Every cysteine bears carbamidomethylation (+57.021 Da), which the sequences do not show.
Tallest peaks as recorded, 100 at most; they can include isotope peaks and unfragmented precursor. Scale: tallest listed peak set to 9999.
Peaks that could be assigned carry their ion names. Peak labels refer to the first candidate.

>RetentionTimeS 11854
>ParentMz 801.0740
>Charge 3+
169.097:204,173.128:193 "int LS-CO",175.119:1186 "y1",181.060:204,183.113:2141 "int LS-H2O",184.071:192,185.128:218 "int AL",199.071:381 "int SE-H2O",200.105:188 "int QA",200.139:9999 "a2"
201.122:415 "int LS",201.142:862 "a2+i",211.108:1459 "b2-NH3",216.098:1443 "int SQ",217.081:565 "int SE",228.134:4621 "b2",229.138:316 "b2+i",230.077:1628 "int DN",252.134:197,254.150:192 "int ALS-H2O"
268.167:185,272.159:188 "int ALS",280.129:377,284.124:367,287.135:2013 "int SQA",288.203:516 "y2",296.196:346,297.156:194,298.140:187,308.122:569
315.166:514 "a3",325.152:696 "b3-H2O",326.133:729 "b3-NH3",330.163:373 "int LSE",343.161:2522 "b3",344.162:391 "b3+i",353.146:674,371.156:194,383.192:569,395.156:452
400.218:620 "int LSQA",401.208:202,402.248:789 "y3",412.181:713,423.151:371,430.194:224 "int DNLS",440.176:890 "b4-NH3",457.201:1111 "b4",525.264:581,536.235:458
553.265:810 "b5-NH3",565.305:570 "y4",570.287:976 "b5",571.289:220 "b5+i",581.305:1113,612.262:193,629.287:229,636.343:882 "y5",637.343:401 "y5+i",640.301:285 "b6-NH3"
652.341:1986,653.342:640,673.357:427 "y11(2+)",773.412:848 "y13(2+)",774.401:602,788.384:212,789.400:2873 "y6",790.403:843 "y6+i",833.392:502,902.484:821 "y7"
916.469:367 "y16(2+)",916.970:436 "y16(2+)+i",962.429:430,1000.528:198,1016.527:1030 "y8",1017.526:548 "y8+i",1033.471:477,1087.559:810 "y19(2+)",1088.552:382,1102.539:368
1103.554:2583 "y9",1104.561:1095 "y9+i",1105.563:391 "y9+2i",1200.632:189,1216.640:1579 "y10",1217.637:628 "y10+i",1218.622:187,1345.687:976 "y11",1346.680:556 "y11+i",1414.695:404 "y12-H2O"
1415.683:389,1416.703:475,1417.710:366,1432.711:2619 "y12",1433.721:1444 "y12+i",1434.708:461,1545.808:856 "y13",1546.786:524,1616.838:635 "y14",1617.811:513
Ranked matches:
* NLDNLSQALSELSNLH[Oxidation]AYNLR | likely

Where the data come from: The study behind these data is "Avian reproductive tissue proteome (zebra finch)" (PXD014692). This one is from Taeniopygia guttata. Digestion protease: trypsin. MS2 spectra: HCD, acquired on Q Exactive.